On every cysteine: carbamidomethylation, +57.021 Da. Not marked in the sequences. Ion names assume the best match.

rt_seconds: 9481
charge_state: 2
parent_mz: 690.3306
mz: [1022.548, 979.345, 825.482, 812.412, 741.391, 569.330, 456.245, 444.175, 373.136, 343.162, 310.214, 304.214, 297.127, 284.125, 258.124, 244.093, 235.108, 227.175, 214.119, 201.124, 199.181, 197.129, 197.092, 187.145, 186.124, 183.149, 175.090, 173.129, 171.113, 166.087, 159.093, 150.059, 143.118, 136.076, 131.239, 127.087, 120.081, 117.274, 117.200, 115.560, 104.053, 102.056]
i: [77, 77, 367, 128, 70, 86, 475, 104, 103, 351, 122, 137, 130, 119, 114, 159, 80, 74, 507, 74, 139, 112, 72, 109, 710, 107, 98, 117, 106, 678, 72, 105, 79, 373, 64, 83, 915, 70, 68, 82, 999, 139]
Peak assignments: 166.087 y1 +F, 297.127 y2 +M, 214.119 b2 +NV, 343.162 b3 +E, 456.245 b4 +L, 569.330 b5 +I, 812.412 b7 +NE, 197.092 b2-NH3, 186.124 a2, 199.181 internal LI-CO, 227.175 internal LI, 244.093 internal NE, 373.136 internal NEE, 444.175 internal NEEA, 102.056 immonium E, 104.053 immonium M, 120.081 immonium F
Best hit: NVELINEEAAMF, probability 99%
PTMs: none; Calculated monoisotopic mass: 1378.6439 Da; Mass error: +2.0 ppm; Species: Homo sapiens; Observed mass: 1378.647 Da; Peptide ends: one end was not made by the enzyme; Residues whose order the peaks leave open: N1-V2, N6-E7, E8-A10

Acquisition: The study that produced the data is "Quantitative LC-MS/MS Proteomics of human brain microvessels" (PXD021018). This one is from Homo sapiens. Brain microvessel protein solubilised with sodium deoxycholate, FASP digestion with Lys-C and trypsin, C18 desalting; 180 min reversed-phase gradient on UltiMate 3000 nanoLC coupled to Q Exactive HF, positive mode data-dependent acquisition. Proteins were cut into peptides with trypsin. How were the spectra acquired? On Q Exactive HF, using HCD.